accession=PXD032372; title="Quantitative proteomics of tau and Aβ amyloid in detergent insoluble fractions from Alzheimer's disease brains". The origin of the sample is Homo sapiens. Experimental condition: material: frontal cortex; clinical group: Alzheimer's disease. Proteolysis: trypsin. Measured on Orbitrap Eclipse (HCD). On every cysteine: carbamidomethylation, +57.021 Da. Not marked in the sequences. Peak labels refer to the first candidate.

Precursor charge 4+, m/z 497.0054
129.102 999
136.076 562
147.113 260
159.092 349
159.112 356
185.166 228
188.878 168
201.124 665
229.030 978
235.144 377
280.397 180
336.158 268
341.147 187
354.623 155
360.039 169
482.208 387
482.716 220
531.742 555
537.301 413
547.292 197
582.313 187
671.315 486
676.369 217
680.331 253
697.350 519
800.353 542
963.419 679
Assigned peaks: 147.113 is y1 +K, 671.315 is y6, 336.158 is y6^2, 800.353 is y7 +E, 963.419 is y8 +Y, 482.208 is y8^2, 531.742 is y9^2 +V, 697.350 is b6, 129.102 is y1-H2O, 680.331 is b6-NH3, 201.124 is a2, 341.147 is int(PEN), 136.076 is Imm-Y
Candidate sequences: {"DIKPENLLVYEHQDGSK": "high"}
Mods: none; Precursor error: +1.2 ppm; Intensity explained: 60%; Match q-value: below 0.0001; Species: Homo sapiens; Neutral mass: 1983.992 Da